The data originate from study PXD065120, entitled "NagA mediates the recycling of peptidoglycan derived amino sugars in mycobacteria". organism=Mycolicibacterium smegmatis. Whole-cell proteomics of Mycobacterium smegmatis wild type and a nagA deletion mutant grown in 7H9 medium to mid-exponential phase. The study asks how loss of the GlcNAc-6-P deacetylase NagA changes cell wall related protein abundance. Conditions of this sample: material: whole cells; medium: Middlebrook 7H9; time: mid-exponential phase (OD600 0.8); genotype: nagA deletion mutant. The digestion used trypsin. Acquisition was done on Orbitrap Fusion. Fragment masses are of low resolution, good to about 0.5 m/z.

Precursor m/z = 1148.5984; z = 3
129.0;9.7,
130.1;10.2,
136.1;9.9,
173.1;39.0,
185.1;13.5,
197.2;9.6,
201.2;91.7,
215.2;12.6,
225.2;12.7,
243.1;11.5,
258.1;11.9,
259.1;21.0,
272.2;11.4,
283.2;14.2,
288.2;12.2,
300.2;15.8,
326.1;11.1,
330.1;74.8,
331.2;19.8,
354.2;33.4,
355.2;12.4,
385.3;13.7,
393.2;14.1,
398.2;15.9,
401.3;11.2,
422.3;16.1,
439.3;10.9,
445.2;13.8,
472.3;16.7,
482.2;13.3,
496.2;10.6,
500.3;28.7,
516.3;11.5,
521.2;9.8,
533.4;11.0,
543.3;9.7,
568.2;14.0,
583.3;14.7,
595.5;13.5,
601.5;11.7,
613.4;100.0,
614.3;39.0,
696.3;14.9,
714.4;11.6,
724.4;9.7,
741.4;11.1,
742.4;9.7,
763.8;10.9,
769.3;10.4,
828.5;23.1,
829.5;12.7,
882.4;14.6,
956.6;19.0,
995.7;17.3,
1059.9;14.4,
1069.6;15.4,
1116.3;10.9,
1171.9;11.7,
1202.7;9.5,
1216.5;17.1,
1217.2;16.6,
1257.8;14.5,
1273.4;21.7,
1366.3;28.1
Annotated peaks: y4 at 445.2; y5 at 516.3; y6 at 613.4; y7 at 741.4; y8 at 828.5; y9 at 956.6; y10 at 1069.6; y12 at 1257.8; y20^2+ at 995.7; y22^2+ at 1059.9; y23^2+ at 1116.3; y25^2+ at 1216.5; b2 at 201.2; b3 at 330.1; b5 at 500.3; b7 at 714.4; y1-NH3 at 130.1; b5-H2O at 482.2; b7-H2O at 696.3; b8-H2O at 882.4; a2 at 173.1; a5 at 472.3; y6 isotope at 614.3; y8 isotope at 829.5
Top hit: AEELGLTWLAEIGAHGVVAGPDSTLQSQPANAIK (confident)
Modifications: none | Theoretical neutral mass: 3442.7732 Da | Intensity explained: 54% | Backbone bonds with an ion: 16 of 33 | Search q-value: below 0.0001 | From protein: Probable acetyl-CoA acetyltransferase (MSMEG_4920, A0R1Y7) | Protein's organism: Mycolicibacterium smegmatis | Measured neutral mass: 3442.773 Da | Order taken from the database: A1-E2, L4-G5, L6-T7, W8-L9, A10-E11, G13-A14, H15-D22, S23-T24, N31-K34